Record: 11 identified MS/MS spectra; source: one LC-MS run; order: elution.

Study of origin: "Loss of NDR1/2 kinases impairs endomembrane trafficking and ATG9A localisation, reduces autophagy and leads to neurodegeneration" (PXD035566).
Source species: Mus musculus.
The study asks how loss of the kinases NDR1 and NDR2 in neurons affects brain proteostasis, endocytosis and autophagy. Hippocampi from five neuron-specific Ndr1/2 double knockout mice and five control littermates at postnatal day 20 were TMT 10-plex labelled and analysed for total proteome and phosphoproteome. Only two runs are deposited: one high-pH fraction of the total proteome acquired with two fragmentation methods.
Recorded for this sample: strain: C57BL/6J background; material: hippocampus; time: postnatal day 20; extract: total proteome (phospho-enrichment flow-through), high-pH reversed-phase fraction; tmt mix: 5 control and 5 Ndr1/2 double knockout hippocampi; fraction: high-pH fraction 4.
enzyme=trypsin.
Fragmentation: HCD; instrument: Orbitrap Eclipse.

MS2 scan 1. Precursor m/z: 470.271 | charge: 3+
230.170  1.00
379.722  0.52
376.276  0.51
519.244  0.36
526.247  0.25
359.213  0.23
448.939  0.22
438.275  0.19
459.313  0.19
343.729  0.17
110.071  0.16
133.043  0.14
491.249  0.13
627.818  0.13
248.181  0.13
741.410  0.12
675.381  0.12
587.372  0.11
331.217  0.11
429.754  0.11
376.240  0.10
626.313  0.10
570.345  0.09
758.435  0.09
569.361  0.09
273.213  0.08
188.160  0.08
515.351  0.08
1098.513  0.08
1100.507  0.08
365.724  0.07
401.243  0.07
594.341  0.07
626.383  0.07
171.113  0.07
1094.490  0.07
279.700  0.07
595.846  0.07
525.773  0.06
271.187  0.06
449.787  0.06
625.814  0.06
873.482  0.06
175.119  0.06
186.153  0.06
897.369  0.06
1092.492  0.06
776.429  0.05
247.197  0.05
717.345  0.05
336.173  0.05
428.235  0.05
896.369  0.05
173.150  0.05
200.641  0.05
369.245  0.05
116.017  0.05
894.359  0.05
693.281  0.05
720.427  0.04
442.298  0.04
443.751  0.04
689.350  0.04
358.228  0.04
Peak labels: {"intact tag": 230.170, "y1+": 376.276, "b5++": 379.722, "b6++": 443.751, "parent-CH4SO+++": 448.939, "y2-CH4SO+": 459.313, "b3-NH3+": 569.361, "y3-CH4SO+": 587.372, "b4-NH3+": 626.383, "b5-NH3+": 741.410, "b5+": 758.435}
Best candidate: [TMT6plex]-RTVGDQM[Oxidation]K[TMT6plex]
How sure: 90%
Other contenders: none in contention
Taxon: Mus musculus

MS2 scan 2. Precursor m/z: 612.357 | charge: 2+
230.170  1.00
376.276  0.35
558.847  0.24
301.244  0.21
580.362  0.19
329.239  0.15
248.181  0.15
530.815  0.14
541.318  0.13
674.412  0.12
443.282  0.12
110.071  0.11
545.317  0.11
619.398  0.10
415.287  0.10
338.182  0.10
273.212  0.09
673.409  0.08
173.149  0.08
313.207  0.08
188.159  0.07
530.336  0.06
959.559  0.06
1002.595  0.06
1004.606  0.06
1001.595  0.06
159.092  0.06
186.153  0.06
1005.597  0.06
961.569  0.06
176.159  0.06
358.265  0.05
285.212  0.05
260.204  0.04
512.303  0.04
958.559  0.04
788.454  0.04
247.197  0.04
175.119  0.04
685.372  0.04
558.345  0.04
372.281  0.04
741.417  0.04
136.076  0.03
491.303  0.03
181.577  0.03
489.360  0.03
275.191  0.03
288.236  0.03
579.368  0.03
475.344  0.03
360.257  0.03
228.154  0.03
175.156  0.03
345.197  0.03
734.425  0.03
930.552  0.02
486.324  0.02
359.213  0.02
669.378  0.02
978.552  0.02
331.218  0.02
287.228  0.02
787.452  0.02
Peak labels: {"intact tag": 230.170, "y1-H2O+": 358.265, "y1+": 376.276, "y2+": 475.344, "b3-CH4SO+": 541.318, "parent-CH4SO++": 580.362, "y4+": 619.398, "b5-CH4SO+": 685.372, "y5+": 734.425}
Best candidate: [TMT6plex]-M[Oxidation]LDGSVK[TMT6plex]
How sure: 90%
Other contenders: none in contention
Taxon: Mus musculus

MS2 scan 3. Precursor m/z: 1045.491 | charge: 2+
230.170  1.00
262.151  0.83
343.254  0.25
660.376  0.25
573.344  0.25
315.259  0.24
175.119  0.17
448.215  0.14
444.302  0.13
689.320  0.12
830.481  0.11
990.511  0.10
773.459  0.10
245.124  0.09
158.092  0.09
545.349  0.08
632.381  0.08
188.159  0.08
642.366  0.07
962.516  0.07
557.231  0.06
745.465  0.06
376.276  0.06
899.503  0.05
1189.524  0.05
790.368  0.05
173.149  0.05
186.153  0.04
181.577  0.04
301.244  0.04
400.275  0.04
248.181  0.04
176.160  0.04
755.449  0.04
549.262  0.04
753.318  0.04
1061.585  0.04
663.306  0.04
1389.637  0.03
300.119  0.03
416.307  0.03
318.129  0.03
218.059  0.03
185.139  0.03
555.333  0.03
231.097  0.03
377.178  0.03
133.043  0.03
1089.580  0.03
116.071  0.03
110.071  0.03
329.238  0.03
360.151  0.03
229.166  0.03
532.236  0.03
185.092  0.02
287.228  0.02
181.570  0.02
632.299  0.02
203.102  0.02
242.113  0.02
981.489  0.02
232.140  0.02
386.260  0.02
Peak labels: {"C(cam) immonium": 133.043, "y1-NH3+": 158.092, "y1+": 175.119, "internal TE-CO": 203.102, "internal GC[Carbamidomethyl]": 218.059, "intact tag": 230.170, "internal TE": 231.097, "y2-NH3+": 245.124, "y2+": 262.151, "internal TES-H2O": 300.119, "a1+": 315.259, "internal TES": 318.129, "b1+": 343.254, "y3-NH3+": 360.151, "y3+": 377.178, "a2+": 416.307, "b2+": 444.302, "y4+": 448.215, "y5-NH3+": 532.236, "a3+": 545.349, "y5+": 549.262, "b3-H2O+": 555.333, "b3+": 573.344, "y6-CH4SO+": 632.299, "a4+": 632.381, "b4-H2O+": 642.366, "b4+": 660.376, "y7-CH4SO+": 689.320, "a5+": 745.465, "y7+": 753.318, "b5-H2O+": 755.449, "b5+": 773.459, "y8-CH4SO+": 790.368, "b6+": 830.481, "a7+": 962.516, "b7+": 990.511, "a8+": 1061.585, "b8+": 1089.580}
Best candidate: [TMT6plex]-ITESIGC[Carbamidomethyl]VM[Oxidation]TGM[Oxidation]TADSR
How sure: 99%
Other contenders: none in contention
Taxon: Mus musculus

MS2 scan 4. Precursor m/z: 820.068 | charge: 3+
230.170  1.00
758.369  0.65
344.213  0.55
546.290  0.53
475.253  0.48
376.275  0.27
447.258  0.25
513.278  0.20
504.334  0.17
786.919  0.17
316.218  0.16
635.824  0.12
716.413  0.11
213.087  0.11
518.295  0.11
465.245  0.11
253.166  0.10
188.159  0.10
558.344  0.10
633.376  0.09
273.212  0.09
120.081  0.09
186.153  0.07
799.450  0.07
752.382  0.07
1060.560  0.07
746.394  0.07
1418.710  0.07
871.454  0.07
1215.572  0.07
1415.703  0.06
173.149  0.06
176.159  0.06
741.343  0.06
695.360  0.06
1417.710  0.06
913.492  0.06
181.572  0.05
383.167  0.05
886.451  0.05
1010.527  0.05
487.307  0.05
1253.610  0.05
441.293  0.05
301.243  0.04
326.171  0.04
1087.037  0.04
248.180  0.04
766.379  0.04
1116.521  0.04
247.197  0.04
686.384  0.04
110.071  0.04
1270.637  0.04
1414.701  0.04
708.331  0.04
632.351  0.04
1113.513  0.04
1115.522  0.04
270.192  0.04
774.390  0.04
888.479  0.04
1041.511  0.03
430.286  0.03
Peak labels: {"F immonium": 120.081, "internal PD": 213.087, "intact tag": 230.170, "internal LR": 270.192, "a1+": 316.218, "internal PDL": 326.171, "b1+": 344.213, "y1+": 376.275, "a2+": 447.258, "b2+": 475.253, "y2-NH3+": 487.307, "y2+": 504.334, "internal DLRQ": 513.278, "a3+": 518.295, "b3+": 546.290, "y3+": 633.376, "b9++": 635.824, "y4-CH4SO+": 716.413, "b5-NH3+": 741.343, "b5+": 758.369, "b11++": 766.379, "b6+": 871.454, "b7-NH3+": 1010.527, "b9-NH3+": 1253.610, "b9+": 1270.637, "b10+": 1417.710, "b10+ isotope": 1418.710}
Best candidate: [TMT6plex]-NMAPDLRQDFNM[Oxidation]M[Oxidation]EQK[TMT6plex]
How sure: 99%
Other contenders: none in contention
Taxon: Mus musculus

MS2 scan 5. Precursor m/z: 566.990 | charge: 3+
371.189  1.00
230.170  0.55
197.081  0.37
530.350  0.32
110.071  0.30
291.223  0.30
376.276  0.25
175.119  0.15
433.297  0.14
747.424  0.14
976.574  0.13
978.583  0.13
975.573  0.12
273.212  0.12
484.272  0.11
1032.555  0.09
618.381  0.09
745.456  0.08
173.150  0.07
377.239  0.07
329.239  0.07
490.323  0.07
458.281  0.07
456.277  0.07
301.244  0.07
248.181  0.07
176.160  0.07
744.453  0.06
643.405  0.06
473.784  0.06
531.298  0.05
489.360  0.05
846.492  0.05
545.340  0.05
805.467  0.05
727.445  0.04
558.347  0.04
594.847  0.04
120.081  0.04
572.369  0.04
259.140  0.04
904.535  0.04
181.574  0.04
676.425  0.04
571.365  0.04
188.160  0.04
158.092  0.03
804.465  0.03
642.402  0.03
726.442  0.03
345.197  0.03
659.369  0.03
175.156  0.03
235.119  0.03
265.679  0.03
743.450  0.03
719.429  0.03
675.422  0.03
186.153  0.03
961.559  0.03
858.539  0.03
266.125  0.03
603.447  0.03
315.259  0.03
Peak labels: {"H immonium": 110.071, "F immonium": 120.081, "intact tag": 230.170, "y3++": 265.679, "internal LQE": 371.189, "y1+": 376.276, "b1+": 377.239, "y2+": 433.297, "b2+": 490.323, "y3+": 530.350, "b3+": 618.381, "a4+": 719.429, "b4+": 747.424, "b5+": 846.492, "b7+": 1032.555}
Best candidate: [TMT6plex]-FLQEVADHPGK[TMT6plex]
How sure: 99%
Other contenders: none in contention
Taxon: Mus musculus

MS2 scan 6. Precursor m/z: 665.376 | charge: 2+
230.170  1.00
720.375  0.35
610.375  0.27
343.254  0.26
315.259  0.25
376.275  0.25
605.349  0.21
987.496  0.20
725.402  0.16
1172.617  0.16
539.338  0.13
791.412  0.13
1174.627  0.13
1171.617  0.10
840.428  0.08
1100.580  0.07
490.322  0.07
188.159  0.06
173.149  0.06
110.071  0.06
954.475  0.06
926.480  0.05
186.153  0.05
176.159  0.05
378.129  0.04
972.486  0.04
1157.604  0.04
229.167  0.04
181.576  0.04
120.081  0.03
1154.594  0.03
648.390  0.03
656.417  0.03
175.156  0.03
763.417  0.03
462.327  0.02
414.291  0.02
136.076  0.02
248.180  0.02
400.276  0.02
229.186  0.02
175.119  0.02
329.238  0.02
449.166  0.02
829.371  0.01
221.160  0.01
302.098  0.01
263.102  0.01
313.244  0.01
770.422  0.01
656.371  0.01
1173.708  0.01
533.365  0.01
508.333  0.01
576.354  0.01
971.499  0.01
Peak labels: {"F immonium": 120.081, "Y immonium": 136.076, "intact tag": 230.170, "internal FD": 263.102, "internal DDA": 302.098, "a1+": 315.259, "b1+": 343.254, "y1+": 376.275, "internal FDD": 378.129, "internal FDDA": 449.166, "a2+": 462.327, "b2+": 490.322, "y2+": 539.338, "b3+": 605.349, "y3+": 610.375, "parent-H2O++": 656.371, "b4+": 720.375, "y4+": 725.402, "a5+": 763.417, "b5+": 791.412, "y5+": 840.428, "a6+": 926.480, "b6+": 954.475, "y6+": 987.496}
Best candidate: [TMT6plex]-IFDDAYK[TMT6plex]
How sure: 99%
Other contenders: none in contention
Taxon: Mus musculus

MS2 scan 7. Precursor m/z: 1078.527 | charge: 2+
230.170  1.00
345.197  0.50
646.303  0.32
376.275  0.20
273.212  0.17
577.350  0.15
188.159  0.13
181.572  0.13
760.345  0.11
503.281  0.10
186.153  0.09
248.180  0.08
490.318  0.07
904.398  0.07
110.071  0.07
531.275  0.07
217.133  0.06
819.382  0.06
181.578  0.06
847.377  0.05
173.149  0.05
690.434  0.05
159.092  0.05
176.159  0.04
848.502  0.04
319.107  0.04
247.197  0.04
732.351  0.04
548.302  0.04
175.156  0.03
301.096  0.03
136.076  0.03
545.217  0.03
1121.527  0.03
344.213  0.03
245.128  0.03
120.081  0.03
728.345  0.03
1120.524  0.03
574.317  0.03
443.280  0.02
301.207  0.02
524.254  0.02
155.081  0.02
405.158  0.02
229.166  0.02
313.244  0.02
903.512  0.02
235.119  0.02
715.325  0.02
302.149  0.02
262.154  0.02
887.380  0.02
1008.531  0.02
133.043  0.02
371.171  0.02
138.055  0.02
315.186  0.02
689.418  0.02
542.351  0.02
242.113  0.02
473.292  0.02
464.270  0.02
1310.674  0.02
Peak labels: {"F immonium": 120.081, "C(cam) immonium": 133.043, "W immonium": 159.092, "intact tag": 230.170, "internal SGP": 242.113, "internal C[Carbamidomethyl]GT-H2O": 301.096, "internal GPF": 302.149, "internal C[Carbamidomethyl]GT": 319.107, "b1+": 345.197, "y1+": 376.275, "internal PFC[Carbamidomethyl]": 405.158, "y2-NH3+": 473.292, "y2+": 490.318, "a2+": 503.281, "b2+": 531.275, "y3+": 577.350, "b3+": 646.303, "y4+": 690.434, "a4+": 732.351, "b4+": 760.345, "a5+": 819.382, "b5+": 847.377, "y6+": 848.502, "b6-NH3+": 887.380, "b6+": 904.398, "y7+": 1008.531}
Best candidate: [TMT6plex]-DWDNSGPFC[Carbamidomethyl]GTISNK[TMT6plex]
How sure: 99%
Other contenders: none in contention
Taxon: Mus musculus

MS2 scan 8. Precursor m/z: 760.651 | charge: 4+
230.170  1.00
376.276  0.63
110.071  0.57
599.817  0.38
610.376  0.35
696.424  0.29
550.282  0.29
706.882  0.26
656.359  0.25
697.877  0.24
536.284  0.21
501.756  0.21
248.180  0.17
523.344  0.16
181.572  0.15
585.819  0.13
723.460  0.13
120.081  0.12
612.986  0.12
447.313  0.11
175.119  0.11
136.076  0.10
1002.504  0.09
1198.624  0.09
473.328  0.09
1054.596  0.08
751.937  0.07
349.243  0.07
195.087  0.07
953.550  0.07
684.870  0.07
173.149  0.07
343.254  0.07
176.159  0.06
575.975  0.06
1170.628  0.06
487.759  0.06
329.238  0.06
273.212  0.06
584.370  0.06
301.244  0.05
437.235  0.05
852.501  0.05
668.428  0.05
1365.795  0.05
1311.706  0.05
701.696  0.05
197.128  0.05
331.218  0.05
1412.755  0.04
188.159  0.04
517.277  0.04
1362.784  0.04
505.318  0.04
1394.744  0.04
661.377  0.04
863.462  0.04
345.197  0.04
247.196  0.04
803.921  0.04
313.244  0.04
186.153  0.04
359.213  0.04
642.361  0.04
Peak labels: {"H immonium": 110.071, "F immonium": 120.081, "internal HG": 195.087, "internal PV": 197.128, "intact tag": 230.170, "y1+": 376.276, "b6++": 437.235, "b7++": 501.756, "b12+++": 517.277, "y2+": 523.344, "b13+++": 536.284, "b8++": 550.282, "b9++": 599.817, "y3+": 610.376, "b10++": 656.359, "b11-H2O++": 697.877, "b11++": 706.882, "y4+": 723.460, "b13++": 803.921, "y5+": 852.501, "y6+": 953.550, "b7+": 1002.504, "y7+": 1054.596, "a9+": 1170.628, "b9+": 1198.624, "b10+": 1311.706, "b11-H2O+": 1394.744, "b11+": 1412.755}
Best candidate: [TMT6plex]-GRTAEEEPVITHGFTMTTEISFK[TMT6plex]
How sure: 99%
Other contenders: none in contention

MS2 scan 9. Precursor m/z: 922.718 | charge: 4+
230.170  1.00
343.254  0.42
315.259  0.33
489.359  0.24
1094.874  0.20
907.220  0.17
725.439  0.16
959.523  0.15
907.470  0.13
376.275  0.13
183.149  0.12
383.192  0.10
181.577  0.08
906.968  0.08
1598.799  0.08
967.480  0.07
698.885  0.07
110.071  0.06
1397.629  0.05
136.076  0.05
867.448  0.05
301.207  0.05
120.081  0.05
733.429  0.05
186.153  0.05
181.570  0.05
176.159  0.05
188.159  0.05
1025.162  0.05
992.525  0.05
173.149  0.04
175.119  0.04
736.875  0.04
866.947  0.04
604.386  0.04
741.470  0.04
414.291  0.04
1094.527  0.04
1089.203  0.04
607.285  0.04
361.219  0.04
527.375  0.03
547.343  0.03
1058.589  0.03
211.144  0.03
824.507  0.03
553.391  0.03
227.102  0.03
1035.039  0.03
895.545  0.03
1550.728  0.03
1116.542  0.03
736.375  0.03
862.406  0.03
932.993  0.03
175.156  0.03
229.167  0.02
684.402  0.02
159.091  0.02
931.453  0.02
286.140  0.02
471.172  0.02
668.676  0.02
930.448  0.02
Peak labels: {"F immonium": 120.081, "Y immonium": 136.076, "intact tag": 230.170, "internal IGD": 286.140, "a1+": 315.259, "b1+": 343.254, "y1+": 376.275, "internal PIGD": 383.192, "internal PEED": 471.172, "y2+": 489.359, "b3+": 553.391, "y3+": 604.386, "b5+": 725.439, "y4+": 733.429, "b6+": 824.507, "b7+": 895.545, "y6+": 959.523, "y7+": 1058.589}
Best candidate: [TMT6plex]-LPIGDVATQYFADRDM[Oxidation]FC[Carbamidomethyl]AGRVPEEDLK[TMT6plex]
How sure: 90%
Other contenders: none in contention
Taxon: Mus musculus

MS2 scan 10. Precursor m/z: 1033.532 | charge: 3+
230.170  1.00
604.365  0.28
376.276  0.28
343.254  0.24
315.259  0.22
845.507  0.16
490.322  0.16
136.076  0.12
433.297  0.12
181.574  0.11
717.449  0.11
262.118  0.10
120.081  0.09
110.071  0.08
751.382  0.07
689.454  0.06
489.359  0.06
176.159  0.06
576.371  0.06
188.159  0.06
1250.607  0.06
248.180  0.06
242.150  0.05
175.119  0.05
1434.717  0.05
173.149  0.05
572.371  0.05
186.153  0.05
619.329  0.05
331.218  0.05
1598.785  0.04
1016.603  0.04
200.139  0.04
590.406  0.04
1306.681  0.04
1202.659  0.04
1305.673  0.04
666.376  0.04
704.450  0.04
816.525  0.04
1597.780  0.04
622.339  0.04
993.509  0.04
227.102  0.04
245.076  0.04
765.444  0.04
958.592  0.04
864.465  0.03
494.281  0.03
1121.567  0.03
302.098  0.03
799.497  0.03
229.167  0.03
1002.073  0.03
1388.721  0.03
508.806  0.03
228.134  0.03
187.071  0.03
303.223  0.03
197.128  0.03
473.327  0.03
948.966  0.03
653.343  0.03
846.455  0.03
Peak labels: {"F immonium": 120.081, "Y immonium": 136.076, "internal EG": 187.071, "internal NI-CO": 200.139, "internal NI": 228.134, "intact tag": 230.170, "internal IQ": 242.150, "internal ED": 245.076, "internal FN": 262.118, "internal DEG": 302.098, "a1+": 315.259, "b1+": 343.254, "y1+": 376.276, "y2+": 433.297, "b2+": 490.322, "y7++": 508.806, "y3-NH3+": 572.371, "a3+": 576.371, "b3+": 604.365, "y9++": 653.343, "a4+": 689.454, "b4+": 717.449, "y5-NH3+": 799.497, "y5+": 816.525, "b5+": 845.507, "y14++": 948.966, "b6+": 958.592, "y7+": 1016.603, "b8+": 1202.659, "y9+": 1305.673, "y9+ isotope": 1306.681, "b10+": 1388.721, "y10+": 1434.717, "y11+": 1597.780, "y11+ isotope": 1598.785}
Best candidate: [TMT6plex]-IFNIQLEDEGLYEC[Carbamidomethyl]EAENIRGK[TMT6plex]
How sure: 99%
Other contenders: none in contention
Taxon: Mus musculus
Probably mixed in: [TMT6plex]-TYQELEQEINTLK[TMT6plex], 2+, precursor 1034.07. Ions: y2+ 489.359, b2+ 494.281, y3+ 590.406, b3+ 622.339, y4+ 704.450, b4+ 751.382, b5+ 864.465, b6+ 993.509, b7+ 1121.567, b8+ 1250.607

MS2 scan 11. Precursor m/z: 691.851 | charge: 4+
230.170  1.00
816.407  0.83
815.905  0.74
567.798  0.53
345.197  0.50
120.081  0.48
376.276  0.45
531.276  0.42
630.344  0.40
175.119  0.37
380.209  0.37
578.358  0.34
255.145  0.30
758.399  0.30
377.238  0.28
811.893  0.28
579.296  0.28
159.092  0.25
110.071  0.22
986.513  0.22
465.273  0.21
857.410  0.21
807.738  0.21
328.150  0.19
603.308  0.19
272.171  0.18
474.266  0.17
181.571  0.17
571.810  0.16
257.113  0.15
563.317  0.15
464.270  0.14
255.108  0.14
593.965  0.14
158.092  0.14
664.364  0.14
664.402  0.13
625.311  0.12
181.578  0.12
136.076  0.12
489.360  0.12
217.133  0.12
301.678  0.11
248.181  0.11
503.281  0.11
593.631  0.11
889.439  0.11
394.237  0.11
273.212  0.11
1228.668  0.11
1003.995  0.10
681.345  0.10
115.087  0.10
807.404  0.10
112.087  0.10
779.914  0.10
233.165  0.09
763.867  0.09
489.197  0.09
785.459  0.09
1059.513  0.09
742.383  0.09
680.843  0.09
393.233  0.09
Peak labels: {"R-NH3 immonium": 112.087, "F immonium": 120.081, "y1-NH3+": 158.092, "W immonium": 159.092, "y1+": 175.119, "intact tag": 230.170, "y2-NH3+": 255.145, "y2+": 272.171, "b1+": 345.197, "y6++": 380.209, "y4+": 474.266, "internal PFED": 489.197, "a2+": 503.281, "b2+": 531.276, "y9++": 567.798, "b7++": 571.810, "y14+++": 593.631, "y14+++ isotope": 593.965, "y5+": 603.308, "y10++": 625.311, "b3+": 630.344, "y6-NH3+": 742.383, "b4+": 758.399, "y19+++": 807.404, "y19+++ isotope": 807.738, "y13++": 811.893, "b11++": 815.905, "b11++ isotope": 816.407, "y7-NH3+": 857.410, "b12++": 889.439, "b6+": 986.513, "y16++": 1003.995, "y17-NH3++": 1059.513}
Best candidate: [TMT6plex]-DWVQLDRPFEDFIDRETTPR
How sure: 99%
Other contenders: none in contention
Taxon: Mus musculus